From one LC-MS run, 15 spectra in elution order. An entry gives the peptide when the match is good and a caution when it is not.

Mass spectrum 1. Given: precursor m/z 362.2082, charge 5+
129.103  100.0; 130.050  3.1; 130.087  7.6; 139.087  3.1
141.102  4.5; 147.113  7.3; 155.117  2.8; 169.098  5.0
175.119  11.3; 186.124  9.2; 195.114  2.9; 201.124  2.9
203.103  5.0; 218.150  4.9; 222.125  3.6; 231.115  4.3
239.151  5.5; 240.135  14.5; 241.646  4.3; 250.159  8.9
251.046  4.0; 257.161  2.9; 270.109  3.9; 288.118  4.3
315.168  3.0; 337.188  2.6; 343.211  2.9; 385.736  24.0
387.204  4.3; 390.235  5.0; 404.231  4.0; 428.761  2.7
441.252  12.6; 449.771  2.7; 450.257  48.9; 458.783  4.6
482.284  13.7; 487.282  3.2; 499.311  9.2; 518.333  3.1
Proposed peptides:
  KQFETEKAAQKKTAAK [good, 90%]
Monoisotopic mass: 1805.9999 Da; Cleavages seen: 7 of 15
Marked peaks: y1-H2O 129.103; y1-NH3 130.087; y1 147.113; y2-NH3 201.124; y2 218.150; b2-H2O 239.151; b2-NH3 240.135; b2 257.161; b3-NH3 387.204; y4 390.235; b3 404.231; y9²⁺ 458.783; y5 518.333

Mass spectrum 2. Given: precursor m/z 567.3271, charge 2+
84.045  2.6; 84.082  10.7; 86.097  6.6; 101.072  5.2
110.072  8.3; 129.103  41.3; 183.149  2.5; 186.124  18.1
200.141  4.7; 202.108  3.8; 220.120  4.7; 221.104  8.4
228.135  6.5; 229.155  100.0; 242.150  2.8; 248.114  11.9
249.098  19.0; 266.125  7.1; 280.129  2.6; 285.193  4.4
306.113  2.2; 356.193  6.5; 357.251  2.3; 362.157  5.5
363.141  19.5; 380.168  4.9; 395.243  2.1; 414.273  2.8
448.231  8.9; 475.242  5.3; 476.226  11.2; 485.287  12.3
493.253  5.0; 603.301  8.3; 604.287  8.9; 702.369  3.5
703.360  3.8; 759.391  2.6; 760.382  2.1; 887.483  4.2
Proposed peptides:
  QHNIQVGKPL [firm, 99%]
Monoisotopic mass: 1132.6353 Da; Cleavages seen: 6 of 9
Marked peaks: Q-NH3 immonium 84.045; K-NH3 immonium 84.082; L/I immonium 86.097; a1 101.072; H immonium 110.072; int(GK) 186.124; int(NI-CO) 200.141; int(NI) 228.135; y2 229.155; int(IQ) 242.150; b2-H2O 248.114; b2-NH3 249.098; b2 266.125; int(VGK) 285.193; int(NIQ) 356.193; y3 357.251; b3-H2O 362.157; b3-NH3 363.141; b3 380.168; y4 414.273; b4-H2O 475.242; b4-NH3 476.226; b4 493.253; b5-H2O 603.301; b5-NH3 604.287; b6-H2O 702.369; b6-NH3 703.360; b7-H2O 759.391; b7-NH3 760.382; b8-H2O 887.483

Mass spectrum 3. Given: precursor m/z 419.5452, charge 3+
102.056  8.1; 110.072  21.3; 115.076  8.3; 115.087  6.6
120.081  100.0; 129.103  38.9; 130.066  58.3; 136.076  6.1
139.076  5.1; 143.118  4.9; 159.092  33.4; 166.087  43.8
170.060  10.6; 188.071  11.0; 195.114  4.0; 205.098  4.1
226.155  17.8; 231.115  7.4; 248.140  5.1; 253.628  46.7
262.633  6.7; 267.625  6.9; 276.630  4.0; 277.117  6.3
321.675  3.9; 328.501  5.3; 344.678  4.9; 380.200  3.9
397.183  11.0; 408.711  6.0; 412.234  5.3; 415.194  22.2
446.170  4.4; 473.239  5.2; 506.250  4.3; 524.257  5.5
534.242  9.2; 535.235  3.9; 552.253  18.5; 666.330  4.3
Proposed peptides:
  EERHPKWQF [good, 90%]
Monoisotopic mass: 1255.6098 Da; Cleavages seen: 3 of 8
Marked peaks: a1 102.056; H immonium 110.072; F immonium 120.081; W immonium 159.092; y1 166.087; int(PK) 226.155; b4-H2O²⁺ 267.625; b4²⁺ 276.630; y2-NH3 277.117; y5-NH3²⁺ 344.678; b6-H2O²⁺ 380.200; b3-H2O 397.183; int(PKW) 412.234; b3 415.194; b7-H2O²⁺ 473.239; a4 524.257; b4-H2O 534.242; b4-NH3 535.235; b4 552.253

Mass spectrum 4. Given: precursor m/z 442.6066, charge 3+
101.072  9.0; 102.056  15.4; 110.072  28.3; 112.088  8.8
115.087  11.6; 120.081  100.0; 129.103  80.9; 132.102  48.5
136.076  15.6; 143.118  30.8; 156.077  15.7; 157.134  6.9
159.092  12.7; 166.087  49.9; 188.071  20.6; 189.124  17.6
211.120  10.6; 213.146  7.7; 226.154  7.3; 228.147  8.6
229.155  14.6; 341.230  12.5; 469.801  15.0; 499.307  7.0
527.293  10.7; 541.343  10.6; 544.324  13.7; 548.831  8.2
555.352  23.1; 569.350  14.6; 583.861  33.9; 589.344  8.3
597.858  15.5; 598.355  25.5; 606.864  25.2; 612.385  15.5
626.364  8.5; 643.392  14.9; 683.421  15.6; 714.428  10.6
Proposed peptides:
  IARISAAVRAQGL [firm, 99%]
Monoisotopic mass: 1324.7939 Da; Cleavages seen: 9 of 12
Marked peaks: Q immonium 101.072; R-NH3 immonium 112.088; y1 132.102; a2 157.134; y2 189.124; b3 341.230; b9²⁺ 469.801; y5-NH3 527.293; b5 541.343; y5 544.324; b11²⁺ 569.350; b12-NH3²⁺ 589.344; b12²⁺ 597.858; y12-NH3²⁺ 598.355; y12²⁺ 606.864; b6 612.385; y6-NH3 626.364; y6 643.392; b7 683.421; y7 714.428

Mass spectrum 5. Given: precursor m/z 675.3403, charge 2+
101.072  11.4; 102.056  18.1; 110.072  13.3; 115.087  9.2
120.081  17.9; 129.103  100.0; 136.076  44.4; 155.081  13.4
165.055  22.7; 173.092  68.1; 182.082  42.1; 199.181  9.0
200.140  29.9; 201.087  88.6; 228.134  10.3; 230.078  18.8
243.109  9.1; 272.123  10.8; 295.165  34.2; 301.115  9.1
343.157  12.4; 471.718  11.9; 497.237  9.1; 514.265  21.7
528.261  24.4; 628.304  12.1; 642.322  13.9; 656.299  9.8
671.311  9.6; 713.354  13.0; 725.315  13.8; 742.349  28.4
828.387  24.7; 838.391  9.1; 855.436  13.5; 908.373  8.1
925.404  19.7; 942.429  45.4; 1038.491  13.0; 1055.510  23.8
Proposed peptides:
  AEAKNQADNLIY [firm, 99%]
Monoisotopic mass: 1348.6623 Da; Cleavages seen: 9 of 11
Marked peaks: Q immonium 101.072; E immonium 102.056; Y immonium 136.076; a2 173.092; y1 182.082; int(AK) 200.140; b2 201.087; int(NL) 228.134; int(DN) 230.078; int(NQ) 243.109; b3 272.123; y2 295.165; int(ADN) 301.115; b9²⁺ 471.718; b5-NH3 497.237; b5 514.265; b10²⁺ 528.261; b6 642.322; b7 713.354; b8 828.387; b9-NH3 925.404; b9 942.429; b10-NH3 1038.491; b10 1055.510

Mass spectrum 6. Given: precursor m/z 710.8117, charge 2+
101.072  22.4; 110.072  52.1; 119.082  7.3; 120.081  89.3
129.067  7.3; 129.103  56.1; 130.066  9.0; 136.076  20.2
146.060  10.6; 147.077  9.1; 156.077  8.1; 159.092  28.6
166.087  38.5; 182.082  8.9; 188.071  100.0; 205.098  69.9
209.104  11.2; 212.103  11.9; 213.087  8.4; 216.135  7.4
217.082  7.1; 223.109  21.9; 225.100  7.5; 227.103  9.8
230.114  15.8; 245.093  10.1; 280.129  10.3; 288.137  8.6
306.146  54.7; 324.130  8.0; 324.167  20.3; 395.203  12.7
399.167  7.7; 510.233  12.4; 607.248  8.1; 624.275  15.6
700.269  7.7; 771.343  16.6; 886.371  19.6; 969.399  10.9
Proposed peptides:
  VSHADNFDTQTW [firm, 99%]
Monoisotopic mass: 1419.6055 Da; Cleavages seen: 8 of 11
Marked peaks: Q immonium 101.072; H immonium 110.072; F immonium 120.081; W immonium 159.092; y1 205.098; int(HA) 209.104; int(TQ-H2O) 212.103; int(DT) 217.082; int(SH) 225.100; int(TQ) 230.114; y2-H2O 288.137; y2 306.146; int(HAD) 324.130; b3 324.167; b4 395.203; b5 510.233; b6-NH3 607.248; b6 624.275; b7 771.343; b8 886.371; b9-H2O 969.399

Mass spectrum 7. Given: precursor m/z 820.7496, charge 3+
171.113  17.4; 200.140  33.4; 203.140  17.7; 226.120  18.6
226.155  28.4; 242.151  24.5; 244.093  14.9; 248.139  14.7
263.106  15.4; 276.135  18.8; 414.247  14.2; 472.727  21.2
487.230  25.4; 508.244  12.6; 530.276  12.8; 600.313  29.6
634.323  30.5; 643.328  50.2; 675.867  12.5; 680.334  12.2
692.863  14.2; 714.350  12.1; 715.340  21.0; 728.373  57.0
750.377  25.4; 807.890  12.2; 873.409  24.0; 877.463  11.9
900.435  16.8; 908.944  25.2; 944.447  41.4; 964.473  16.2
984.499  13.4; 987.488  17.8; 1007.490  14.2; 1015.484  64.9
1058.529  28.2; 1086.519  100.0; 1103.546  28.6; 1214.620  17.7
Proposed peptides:
  ETARQESAAAAKAVDDANKQMAAL [firm, 99%]
Monoisotopic mass: 2459.2075 Da; Cleavages seen: 13 of 23
Marked peaks: int(AV) 171.113; int(AK) 200.140; y2 203.140; b9²⁺ 472.727; b10²⁺ 508.244; b13-H2O²⁺ 634.323; b13²⁺ 643.328; b14²⁺ 692.863; b6 715.340; b15²⁺ 750.377; b16²⁺ 807.890; b8 873.409; b18²⁺ 900.435; b9 944.447; b19²⁺ 964.473; a10 987.488; b10 1015.484; a11 1058.529; b11 1086.519; b12 1214.620

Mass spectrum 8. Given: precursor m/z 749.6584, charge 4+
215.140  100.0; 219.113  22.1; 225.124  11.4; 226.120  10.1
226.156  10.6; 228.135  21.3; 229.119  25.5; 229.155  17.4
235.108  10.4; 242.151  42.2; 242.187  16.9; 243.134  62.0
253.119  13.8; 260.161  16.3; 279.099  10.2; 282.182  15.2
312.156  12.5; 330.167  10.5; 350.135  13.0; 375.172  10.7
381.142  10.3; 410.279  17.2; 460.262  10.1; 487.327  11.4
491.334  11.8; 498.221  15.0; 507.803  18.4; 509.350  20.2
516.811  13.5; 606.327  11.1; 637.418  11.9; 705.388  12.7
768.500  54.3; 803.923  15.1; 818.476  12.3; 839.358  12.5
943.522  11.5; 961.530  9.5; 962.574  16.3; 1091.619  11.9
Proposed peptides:
  EILKKEGYVETVEDATVEGHPALKVQL [good, 90%]
Monoisotopic mass: 2994.5914 Da; Cleavages seen: 8 of 26
Marked peaks: a2 215.140; b2-H2O 225.124; int(VQ) 228.135; int(VE) 229.119; y2-H2O 242.151; int(LK) 242.187; b2 243.134; y2 260.161; int(PAL) 282.182; int(VET-H2O) 312.156; int(VET) 330.167; int(EGY) 350.135; int(PALK) 410.279; y4 487.327; y7 768.500; y15²⁺ 803.923; b8-H2O 943.522; b8 961.530; y9 962.574; y10 1091.619

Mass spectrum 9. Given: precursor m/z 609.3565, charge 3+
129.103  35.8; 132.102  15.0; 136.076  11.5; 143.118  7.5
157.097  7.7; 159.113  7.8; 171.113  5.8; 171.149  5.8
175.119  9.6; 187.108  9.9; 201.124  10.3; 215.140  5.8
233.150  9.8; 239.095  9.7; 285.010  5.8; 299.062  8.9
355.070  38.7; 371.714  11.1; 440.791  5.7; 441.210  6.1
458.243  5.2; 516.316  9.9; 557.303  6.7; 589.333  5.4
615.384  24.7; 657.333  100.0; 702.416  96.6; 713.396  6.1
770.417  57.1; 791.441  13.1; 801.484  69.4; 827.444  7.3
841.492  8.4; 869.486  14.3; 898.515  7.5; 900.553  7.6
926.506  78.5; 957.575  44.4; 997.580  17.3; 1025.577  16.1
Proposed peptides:
  AVTRGGDIVGVVSVRDLL [firm, 99%]
Monoisotopic mass: 1825.0421 Da; Cleavages seen: 11 of 17
Marked peaks: int(VG-CO) 129.103; y1 132.102; a2 143.118; int(VG) 157.097; int(VS-CO) 159.113; b2 171.113; int(VS) 187.108; int(VT) 201.124; y4 516.316; y5 615.384; b7 657.333; y6 702.416; b8 770.417; b16²⁺ 791.441; y7 801.484; a9 841.492; b9 869.486; a10 898.515; y8 900.553; b10 926.506; y9 957.575; a11 997.580; b11 1025.577

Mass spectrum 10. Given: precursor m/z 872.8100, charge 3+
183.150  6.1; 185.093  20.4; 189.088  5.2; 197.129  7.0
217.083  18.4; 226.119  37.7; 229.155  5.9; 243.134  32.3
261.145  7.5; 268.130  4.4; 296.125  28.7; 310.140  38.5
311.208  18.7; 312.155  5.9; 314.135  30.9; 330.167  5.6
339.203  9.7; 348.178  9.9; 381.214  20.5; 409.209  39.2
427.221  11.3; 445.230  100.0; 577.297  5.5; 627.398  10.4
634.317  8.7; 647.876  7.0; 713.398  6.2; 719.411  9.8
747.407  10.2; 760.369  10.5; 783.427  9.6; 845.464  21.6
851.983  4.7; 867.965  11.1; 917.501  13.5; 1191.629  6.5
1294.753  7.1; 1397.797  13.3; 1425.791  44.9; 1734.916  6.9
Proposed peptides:
  AITRGKPLTEQVMPPDVPAGLPSEL [good, 90%]
Monoisotopic mass: 2615.3993 Da; Cleavages seen: 8 of 24
Marked peaks: int(PS) 185.093; int(SE-CO) 189.088; int(VP) 197.129; int(SE) 217.083; int(PAG) 226.119; y2-H2O 243.134; y2 261.145; int(PSE-H2O) 296.125; int(PPD) 310.140; int(PDV) 312.155; int(PSE) 314.135; y3-H2O 330.167; int(PAGL) 339.203; y3 348.178; int(PPDV) 409.209; y4-H2O 427.221; y4 445.230; int(PPDVPA) 577.297; b6 627.398; b12²⁺ 647.876; b13²⁺ 713.398; y8 783.427; b16²⁺ 867.965; b17²⁺ 917.501; y12 1191.629; b12 1294.753; a13 1397.797; b13 1425.791; b16 1734.916

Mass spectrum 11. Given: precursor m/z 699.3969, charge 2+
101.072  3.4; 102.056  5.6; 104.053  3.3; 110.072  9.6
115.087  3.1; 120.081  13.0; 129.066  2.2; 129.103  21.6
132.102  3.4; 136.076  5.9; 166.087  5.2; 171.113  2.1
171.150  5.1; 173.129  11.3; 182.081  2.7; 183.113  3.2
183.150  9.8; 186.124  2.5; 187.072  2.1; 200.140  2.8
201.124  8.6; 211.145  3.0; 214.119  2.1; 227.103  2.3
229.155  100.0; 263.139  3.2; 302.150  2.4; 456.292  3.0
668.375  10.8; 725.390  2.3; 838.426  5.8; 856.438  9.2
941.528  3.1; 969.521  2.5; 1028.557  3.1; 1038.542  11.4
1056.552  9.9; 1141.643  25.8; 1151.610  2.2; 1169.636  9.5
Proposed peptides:
  TVVRPDGMISLPL [firm, 99%]
Monoisotopic mass: 1396.7748 Da; Cleavages seen: 9 of 12
Marked peaks: M immonium 104.053; y1 132.102; a2 173.129; b2-H2O 183.113; b2 201.124; y2-H2O 211.145; y2 229.155; b4 456.292; b6 668.375; b7 725.390; b8-H2O 838.426; b8 856.438; a9 941.528; b9 969.521; a10 1028.557; b10-H2O 1038.542; b10 1056.552; a11 1141.643; b11 1169.636

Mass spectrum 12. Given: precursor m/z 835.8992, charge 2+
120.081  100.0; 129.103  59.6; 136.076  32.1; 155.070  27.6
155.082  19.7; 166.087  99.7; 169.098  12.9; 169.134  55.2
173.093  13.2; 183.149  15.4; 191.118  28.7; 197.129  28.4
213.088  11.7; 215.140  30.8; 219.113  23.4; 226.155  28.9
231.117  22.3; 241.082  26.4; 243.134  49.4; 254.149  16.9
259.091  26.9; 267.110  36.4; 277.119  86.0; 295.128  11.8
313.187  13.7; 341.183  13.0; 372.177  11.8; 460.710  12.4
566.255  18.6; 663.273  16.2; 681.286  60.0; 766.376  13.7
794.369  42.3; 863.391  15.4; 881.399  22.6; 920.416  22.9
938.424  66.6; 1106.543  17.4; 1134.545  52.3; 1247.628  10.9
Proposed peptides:
  HEEGLDISGPVIEEF [firm, 99%]
Monoisotopic mass: 1669.7835 Da; Cleavages seen: 10 of 14
Marked peaks: F immonium 120.081; int(GP) 155.082; y1 166.087; int(PV-CO) 169.134; int(PV) 197.129; int(IE-CO) 215.140; int(EE-H2O) 241.082; int(IE) 243.134; int(GPV) 254.149; int(EE) 259.091; b2 267.110; y2-H2O 277.119; y2 295.128; int(SGPV) 341.183; int(IEE) 372.177; b9-H2O²⁺ 460.710; b5 566.255; b6-H2O 663.273; b6 681.286; a7 766.376; b7 794.369; b8-H2O 863.391; b8 881.399; b9-H2O 920.416; b9 938.424; a11 1106.543; b11 1134.545; b12 1247.628

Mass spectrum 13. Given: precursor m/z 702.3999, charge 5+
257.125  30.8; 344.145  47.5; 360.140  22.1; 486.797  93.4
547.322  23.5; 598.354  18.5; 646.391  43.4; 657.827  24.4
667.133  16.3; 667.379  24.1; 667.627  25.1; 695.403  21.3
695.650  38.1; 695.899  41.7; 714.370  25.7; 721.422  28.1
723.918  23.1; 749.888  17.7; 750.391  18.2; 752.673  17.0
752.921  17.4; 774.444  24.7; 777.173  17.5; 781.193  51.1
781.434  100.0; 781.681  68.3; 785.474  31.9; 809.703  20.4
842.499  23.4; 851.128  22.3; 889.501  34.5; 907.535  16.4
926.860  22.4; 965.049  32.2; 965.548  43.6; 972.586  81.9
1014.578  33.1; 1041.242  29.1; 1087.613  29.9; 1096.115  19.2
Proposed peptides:
  AKSM[Oxidation]TKSQIADHLAGKAGITKKGVVQILDDLAAL [tentative, 60%]
  something unlisted [tentative, 40%]
Marked peaks: b12²⁺ 657.827; b13²⁺ 714.370; b14²⁺ 749.888; b14²⁺+i 750.391; b27³⁺ 926.860; b30³⁺ 1041.242

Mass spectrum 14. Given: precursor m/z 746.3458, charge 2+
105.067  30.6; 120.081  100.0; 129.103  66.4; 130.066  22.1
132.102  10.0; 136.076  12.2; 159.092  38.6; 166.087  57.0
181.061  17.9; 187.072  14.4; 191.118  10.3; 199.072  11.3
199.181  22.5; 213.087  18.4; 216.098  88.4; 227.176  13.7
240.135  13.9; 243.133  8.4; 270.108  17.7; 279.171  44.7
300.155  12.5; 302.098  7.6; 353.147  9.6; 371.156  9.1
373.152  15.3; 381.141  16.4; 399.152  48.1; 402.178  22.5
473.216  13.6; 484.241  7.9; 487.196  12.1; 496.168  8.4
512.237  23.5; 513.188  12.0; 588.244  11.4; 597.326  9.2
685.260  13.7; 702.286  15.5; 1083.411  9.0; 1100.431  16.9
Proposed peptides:
  SQWADNPDGELLF [firm, 99%]
Monoisotopic mass: 1490.6678 Da; Cleavages seen: 8 of 12
Marked peaks: F immonium 120.081; W immonium 159.092; y1 166.087; int(AD) 187.072; b2-NH3 199.072; int(LL-CO) 199.181; int(PD) 213.087; b2 216.098; int(LL) 227.176; int(EL) 243.133; int(PDG) 270.108; y2 279.171; int(GEL) 300.155; int(DGE) 302.098; int(WAD) 373.152; int(PDGE) 399.152; b3 402.178; b4 473.216; int(WADN) 487.196; int(PDGEL) 512.237; b5 588.244; b6-NH3 685.260; b6 702.286; b10-NH3 1083.411; b10 1100.431

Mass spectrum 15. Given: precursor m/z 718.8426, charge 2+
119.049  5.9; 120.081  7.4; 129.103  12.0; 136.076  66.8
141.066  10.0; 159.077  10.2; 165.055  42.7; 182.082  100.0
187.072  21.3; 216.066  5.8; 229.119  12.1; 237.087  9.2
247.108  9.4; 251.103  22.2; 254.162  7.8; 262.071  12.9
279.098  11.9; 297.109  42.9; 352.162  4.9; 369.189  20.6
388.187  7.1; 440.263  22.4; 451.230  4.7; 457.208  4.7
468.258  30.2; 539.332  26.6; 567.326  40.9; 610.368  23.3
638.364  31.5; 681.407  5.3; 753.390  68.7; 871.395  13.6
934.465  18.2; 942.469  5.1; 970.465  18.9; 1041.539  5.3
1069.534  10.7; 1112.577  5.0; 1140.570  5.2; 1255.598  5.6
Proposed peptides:
  [Gln->pyro-Glu]-QYLDPRDVVADY [firm, 99%]
Monoisotopic mass: 1435.6620 Da; Cleavages seen: 7 of 11
Marked peaks: Y immonium 136.076; y1 182.082; a2 247.108; y2-H2O 279.098; y2 297.109; int(DPR) 369.189; b3 388.187; int(PRDV) 468.258; int(PRDVV) 567.326; int(PRDVVA) 638.364; b7 871.395; y8 934.465; a8 942.469; b8 970.465; a9 1041.539; b9 1069.534; a10 1112.577; b10 1140.570; b11 1255.598

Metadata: The analysed material came from Nitrospira moscoviensis. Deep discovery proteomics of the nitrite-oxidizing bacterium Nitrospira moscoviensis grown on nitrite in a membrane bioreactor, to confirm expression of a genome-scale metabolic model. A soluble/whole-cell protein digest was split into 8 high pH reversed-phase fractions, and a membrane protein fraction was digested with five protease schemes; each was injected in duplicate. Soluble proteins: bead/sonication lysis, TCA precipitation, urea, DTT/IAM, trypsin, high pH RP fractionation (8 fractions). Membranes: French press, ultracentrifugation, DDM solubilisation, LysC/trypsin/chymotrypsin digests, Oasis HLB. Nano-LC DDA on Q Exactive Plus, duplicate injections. Recorded for this sample: strain: M-1; genome: NZ_CP011801.1; material: cells; medium: NOB mineral salts medium with nitrite; setting: membrane bioreactor, steady state; extract: membrane protein fraction (DDM solubilised). Protease used: chymotrypsin.